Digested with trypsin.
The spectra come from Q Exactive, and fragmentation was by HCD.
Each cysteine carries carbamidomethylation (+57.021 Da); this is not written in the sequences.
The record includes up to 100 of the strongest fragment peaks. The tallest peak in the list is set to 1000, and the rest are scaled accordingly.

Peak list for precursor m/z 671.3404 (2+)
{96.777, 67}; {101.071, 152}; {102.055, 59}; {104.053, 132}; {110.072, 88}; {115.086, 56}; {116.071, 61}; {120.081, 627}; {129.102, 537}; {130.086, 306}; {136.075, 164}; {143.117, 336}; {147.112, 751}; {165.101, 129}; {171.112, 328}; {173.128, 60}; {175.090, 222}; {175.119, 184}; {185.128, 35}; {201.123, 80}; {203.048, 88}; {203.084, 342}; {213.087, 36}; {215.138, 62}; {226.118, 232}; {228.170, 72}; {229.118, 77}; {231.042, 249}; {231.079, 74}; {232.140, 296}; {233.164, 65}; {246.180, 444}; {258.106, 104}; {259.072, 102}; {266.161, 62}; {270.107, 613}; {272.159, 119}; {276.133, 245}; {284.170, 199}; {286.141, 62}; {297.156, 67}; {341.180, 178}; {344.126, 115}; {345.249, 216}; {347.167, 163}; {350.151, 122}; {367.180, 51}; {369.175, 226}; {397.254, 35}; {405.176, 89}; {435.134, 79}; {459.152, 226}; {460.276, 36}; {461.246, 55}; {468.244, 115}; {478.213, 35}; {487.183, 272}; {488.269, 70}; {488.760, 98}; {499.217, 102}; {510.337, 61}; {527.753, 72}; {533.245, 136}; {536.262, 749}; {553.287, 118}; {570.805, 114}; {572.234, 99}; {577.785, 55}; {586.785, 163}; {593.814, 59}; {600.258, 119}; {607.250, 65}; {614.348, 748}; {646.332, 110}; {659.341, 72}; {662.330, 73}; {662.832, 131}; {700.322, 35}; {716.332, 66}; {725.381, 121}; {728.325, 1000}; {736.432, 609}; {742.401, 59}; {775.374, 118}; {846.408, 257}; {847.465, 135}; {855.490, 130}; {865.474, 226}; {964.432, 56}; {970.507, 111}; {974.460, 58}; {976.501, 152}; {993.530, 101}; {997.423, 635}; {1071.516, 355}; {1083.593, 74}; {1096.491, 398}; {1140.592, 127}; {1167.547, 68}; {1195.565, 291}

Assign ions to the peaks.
{"147.112": "y1", "246.180": "y2", "345.249": "y3", "460.276": "y4", "614.348": "y6", "742.401": "y7", "855.490": "y8", "970.507": "y9", "1083.593": "y10", "259.072": "b2", "487.183": "b4", "728.325": "b6", "997.423": "b9", "1096.491": "b10", "1195.565": "b11", "129.102": "y1-H2O", "130.086": "y1-NH3", "228.170": "y2-H2O", "725.381": "y7-NH3", "231.079": "a2", "662.330": "p-H2O(2+)", "270.107": "PGD internal", "369.175": "PGDV internal", "468.244": "PGDVV internal", "101.071": "imm Q", "104.053": "imm M"}

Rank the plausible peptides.
M(+15.99)E(-18.01)LDLQPGDVVK [probable]